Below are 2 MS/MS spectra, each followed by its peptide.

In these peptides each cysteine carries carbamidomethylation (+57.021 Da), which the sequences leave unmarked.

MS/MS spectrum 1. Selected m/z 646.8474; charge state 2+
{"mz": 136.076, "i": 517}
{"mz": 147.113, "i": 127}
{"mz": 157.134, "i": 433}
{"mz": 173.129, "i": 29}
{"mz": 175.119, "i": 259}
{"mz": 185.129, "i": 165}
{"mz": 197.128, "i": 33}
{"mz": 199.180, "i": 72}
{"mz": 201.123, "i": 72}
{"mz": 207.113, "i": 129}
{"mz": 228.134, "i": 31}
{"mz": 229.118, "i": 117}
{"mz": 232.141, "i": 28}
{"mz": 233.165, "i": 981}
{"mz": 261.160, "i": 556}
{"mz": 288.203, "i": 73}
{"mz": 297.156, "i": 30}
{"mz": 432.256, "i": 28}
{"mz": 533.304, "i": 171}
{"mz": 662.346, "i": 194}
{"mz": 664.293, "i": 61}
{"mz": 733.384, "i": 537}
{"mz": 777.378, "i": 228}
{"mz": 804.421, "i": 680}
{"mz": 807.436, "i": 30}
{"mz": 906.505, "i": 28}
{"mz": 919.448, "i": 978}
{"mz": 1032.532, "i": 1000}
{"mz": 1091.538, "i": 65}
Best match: FLLDAAETTVGR
Confidence: 99%
Runners-up: n/a
Chemical formula: C57H93N15O19; Theoretical neutral mass: 1291.6772 Da; Mass error: +2.3 ppm; Backbone bonds with an ion: 9 of 11
Identified fragments: int. TV-CO (173.129), y1 (175.119), int. TV (201.123), int. LD (229.118), y2 (232.141), a2 (233.165), b2 (261.160), y4 (432.256), y5 (533.304), y6 (662.346), y7 (733.384), y8 (804.421), y9 (919.448), y10 (1032.532)

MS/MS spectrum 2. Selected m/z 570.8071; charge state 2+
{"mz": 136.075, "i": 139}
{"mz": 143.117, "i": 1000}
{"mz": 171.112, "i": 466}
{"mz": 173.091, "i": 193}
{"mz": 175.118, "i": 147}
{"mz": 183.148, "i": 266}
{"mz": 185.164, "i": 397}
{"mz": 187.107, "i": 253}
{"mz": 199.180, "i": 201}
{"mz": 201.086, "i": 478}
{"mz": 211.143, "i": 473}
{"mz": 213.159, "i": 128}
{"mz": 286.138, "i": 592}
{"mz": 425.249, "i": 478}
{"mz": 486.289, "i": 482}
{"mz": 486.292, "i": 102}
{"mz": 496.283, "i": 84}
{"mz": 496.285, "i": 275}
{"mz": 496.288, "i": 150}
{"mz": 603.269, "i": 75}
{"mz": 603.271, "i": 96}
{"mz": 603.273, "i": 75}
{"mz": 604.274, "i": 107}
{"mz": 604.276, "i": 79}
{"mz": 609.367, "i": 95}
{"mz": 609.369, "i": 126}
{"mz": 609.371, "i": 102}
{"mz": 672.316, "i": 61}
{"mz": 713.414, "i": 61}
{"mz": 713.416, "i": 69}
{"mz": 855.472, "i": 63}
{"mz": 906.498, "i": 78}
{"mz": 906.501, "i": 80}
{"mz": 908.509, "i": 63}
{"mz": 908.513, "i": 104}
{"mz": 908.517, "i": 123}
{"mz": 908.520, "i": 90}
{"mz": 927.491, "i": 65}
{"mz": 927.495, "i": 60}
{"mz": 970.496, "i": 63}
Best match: VADVM[Oxidation]LAHGIV
Confidence: 99%
Runners-up: n/a
Chemical formula: C50H85N13O15S; Theoretical neutral mass: 1139.6009 Da; Mass error: -1.1 ppm; Backbone bonds with an ion: 5 of 10
Identified fragments: a2 (143.117), b2 (171.112), y2-H2O (213.159), b3 (286.138), y4 (425.249), y5 (496.288), y6 (609.371), y8 (855.472), y9-CH4SO (906.501), y9 (970.496)

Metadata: Proteins were cut into peptides with trypsin. Spectra were acquired on Q Exactive HF.